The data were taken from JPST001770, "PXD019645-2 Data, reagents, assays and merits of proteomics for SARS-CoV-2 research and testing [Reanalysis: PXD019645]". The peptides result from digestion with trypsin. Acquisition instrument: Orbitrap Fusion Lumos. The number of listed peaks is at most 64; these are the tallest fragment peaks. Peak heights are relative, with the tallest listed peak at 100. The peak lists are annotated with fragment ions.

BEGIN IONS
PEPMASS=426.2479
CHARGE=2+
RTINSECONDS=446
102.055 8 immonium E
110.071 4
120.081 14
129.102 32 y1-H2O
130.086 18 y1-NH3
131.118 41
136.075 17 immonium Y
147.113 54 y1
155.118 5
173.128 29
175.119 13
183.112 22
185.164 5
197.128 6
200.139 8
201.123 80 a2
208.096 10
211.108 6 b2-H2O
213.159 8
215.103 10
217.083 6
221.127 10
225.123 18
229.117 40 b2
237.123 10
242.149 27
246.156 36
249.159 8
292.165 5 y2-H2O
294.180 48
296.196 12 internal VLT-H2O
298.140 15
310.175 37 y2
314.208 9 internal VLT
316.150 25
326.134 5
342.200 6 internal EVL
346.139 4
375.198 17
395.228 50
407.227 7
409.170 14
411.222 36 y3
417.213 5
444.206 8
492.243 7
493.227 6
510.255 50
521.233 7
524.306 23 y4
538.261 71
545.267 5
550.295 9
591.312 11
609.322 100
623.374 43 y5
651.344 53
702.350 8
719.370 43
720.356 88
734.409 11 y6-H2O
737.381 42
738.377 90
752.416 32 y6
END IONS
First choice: VEVLTYK
Confidence: 99%
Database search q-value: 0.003; Neutral mass: 850.481 Da; Residues whose order the peaks leave open: none